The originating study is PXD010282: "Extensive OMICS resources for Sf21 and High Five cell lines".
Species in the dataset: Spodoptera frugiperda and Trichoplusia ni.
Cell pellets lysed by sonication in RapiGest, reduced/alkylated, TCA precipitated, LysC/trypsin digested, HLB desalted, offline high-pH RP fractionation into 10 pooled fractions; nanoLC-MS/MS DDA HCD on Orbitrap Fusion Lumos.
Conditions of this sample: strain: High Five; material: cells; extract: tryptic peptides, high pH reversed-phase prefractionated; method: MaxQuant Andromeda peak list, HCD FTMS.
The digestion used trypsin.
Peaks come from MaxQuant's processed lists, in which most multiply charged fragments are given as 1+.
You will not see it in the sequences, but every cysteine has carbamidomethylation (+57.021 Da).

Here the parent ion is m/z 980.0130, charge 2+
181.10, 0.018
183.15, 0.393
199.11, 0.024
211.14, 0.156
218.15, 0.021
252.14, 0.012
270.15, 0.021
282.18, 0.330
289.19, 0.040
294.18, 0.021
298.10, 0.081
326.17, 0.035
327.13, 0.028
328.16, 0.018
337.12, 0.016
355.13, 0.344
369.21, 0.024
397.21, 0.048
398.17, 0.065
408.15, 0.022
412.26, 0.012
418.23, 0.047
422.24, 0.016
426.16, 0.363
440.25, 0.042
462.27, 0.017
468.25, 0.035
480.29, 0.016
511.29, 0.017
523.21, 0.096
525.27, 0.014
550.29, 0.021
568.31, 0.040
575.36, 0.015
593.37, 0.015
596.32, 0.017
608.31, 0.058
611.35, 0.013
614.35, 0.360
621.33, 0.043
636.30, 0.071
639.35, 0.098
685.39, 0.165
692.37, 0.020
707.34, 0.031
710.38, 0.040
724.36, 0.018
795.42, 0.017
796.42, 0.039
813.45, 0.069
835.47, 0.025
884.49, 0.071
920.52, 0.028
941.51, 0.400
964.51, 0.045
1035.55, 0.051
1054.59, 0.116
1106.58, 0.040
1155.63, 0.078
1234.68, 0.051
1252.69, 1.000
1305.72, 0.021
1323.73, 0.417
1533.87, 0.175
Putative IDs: {"[+27.9949]-GPDQPLTRSWLRTFTR": "35%", "something else": "65%"}
Precursor neutral mass: 1958.011 Da
Identified fragments:
181.10, 0.018 = ?
183.15, 0.393 = ?
199.11, 0.024 = ?
211.14, 0.156 = ?
218.15, 0.021 = ?
252.14, 0.012 = ?
270.15, 0.021 = ?
282.18, 0.330 = ?
289.19, 0.040 = ?
294.18, 0.021 = ?
298.10, 0.081 = b3
326.17, 0.035 = ?
327.13, 0.028 = ?
328.16, 0.018 = ?
337.12, 0.016 = ?
355.13, 0.344 = ?
369.21, 0.024 = ?
397.21, 0.048 = ?
398.17, 0.065 = a4
408.15, 0.022 = b4-H2O
412.26, 0.012 = ?
418.23, 0.047 = ?
422.24, 0.016 = ?
426.16, 0.363 = b4
440.25, 0.042 = int. QPLT
462.27, 0.017 = ?
468.25, 0.035 = ?
480.29, 0.016 = ?
511.29, 0.017 = ?
523.21, 0.096 = b5
525.27, 0.014 = ?
550.29, 0.021 = ?
568.31, 0.040 = ?
575.36, 0.015 = ?
593.37, 0.015 = ?
596.32, 0.017 = ?
608.31, 0.058 = a6
611.35, 0.013 = ?
614.35, 0.360 = ?
621.33, 0.043 = ?
636.30, 0.071 = b6
639.35, 0.098 = ?
685.39, 0.165 = ?
692.37, 0.020 = ?
707.34, 0.031 = ?
710.38, 0.040 = ?
724.36, 0.018 = ?
795.42, 0.017 = ?
796.42, 0.039 = ?
813.45, 0.069 = ?
835.47, 0.025 = ?
884.49, 0.071 = ?
920.52, 0.028 = ?
941.51, 0.400 = ?
964.51, 0.045 = ?
1035.55, 0.051 = ?
1054.59, 0.116 = ?
1106.58, 0.040 = ?
1155.63, 0.078 = ?
1234.68, 0.051 = ?
1252.69, 1.000 = ?
1305.72, 0.021 = y10-H2O
1323.73, 0.417 = y10
1533.87, 0.175 = y12